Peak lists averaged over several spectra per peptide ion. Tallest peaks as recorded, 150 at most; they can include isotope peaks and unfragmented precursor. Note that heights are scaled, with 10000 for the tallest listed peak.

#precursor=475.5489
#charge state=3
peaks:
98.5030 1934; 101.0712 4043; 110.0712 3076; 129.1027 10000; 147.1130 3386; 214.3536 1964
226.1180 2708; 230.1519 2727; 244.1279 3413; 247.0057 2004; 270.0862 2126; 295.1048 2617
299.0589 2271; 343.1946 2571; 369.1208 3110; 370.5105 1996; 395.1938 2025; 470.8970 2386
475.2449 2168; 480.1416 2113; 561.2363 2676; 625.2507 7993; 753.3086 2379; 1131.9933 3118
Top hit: DKVSNQQDDM[Oxidation]TK
Probability: 99%
Alternative assignments: none in contention
PTMs: oxidation on M10
Theoretical neutral mass: 1423.6249 Da
Stretches of unproven order: D1-K2, S4-Q6, M10-T11
Peak assignments: 101.07 [imm(Q)]; 129.10 [y1-H2O]; 147.11 [y1]; 226.12 [b2-H2O]; 230.15 [y2-H2O]; 244.13 [b2]; 343.19 [b3]; 395.19 [y3]; 625.25 [y5]; 753.31 [y6]

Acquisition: The biological material was derived from Escherichia coli. Fragmentation was done with HCD.